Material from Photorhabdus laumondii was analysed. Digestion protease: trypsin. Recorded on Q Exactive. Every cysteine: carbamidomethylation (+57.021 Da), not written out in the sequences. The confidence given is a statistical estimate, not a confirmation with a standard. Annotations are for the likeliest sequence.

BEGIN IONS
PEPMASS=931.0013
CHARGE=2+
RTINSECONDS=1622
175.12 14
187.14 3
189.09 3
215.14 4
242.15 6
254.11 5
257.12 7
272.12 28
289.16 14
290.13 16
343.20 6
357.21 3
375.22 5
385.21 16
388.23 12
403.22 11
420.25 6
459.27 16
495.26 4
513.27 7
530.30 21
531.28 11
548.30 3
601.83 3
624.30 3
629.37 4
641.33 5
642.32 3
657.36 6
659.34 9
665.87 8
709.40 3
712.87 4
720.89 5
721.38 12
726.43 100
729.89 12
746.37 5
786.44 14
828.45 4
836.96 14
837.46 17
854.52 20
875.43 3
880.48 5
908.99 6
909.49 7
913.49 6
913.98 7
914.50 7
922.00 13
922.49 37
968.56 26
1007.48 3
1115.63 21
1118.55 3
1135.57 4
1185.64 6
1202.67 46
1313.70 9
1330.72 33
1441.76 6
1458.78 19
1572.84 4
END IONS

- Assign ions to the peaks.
  175.12 (y1 +R) | 289.16 (y2 +N) | 388.23 (y3 +V) | 459.27 (y4 +A) | 530.30 (y5 +A) | 629.37 (y6 +V) | 726.43 (y7 +P) | 854.52 (y8 +K) | 968.56 (y9 +N) | 1115.63 (y10 +F) | 1202.67 (y11 +S) | 601.83 (y11++) | 1330.72 (y12 +Q) | 665.87 (y12++) | 1458.78 (y13 +Q) | 729.89 (y13++) | 786.44 (y14++ +L) | 836.96 (y15++ +T) | 880.48 (y16++ +S) | 189.09 (b2 +TS) | 290.13 (b3 +T) | 403.22 (b4 +L) | 531.28 (b5 +Q) | 659.34 (b6 +Q) | 746.37 (b7 +S) | 1007.48 (b9 +FN) | 1135.57 (b10 +K) | 1572.84 (b15) | 709.40 (y7-NH3) | 1185.64 (y11-NH3) | 1441.76 (y13-NH3) | 720.89 (y13-H2O++) | 721.38 (y13-NH3++) | 828.45 (y15-NH3++) | 272.12 (b3-H2O) | 385.21 (b4-H2O) | 513.27 (b5-H2O) | 641.33 (b6-H2O) | 875.43 (b8-H2O) | 1118.55 (b10-NH3) | 375.22 (a4) | 922.00 (precursor-H2O++) | 922.49 (precursor-NH3++) | 187.14 (int. TL-CO) | 215.14 (int. TL) | 242.15 (int. LQ) | 257.12 (int. QQ) | 343.20 (int. TLQ) | 837.46 (y15++ isotope)

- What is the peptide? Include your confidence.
  TSTLQQSFNKPVAAVNR [0.99]

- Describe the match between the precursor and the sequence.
  The deviation from the calculated m/z of 931.0000 is +1.4 ppm.

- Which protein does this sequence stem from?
  Translation initiation factor IF-2 (infB, Q7MYY7), residues 310 to 326.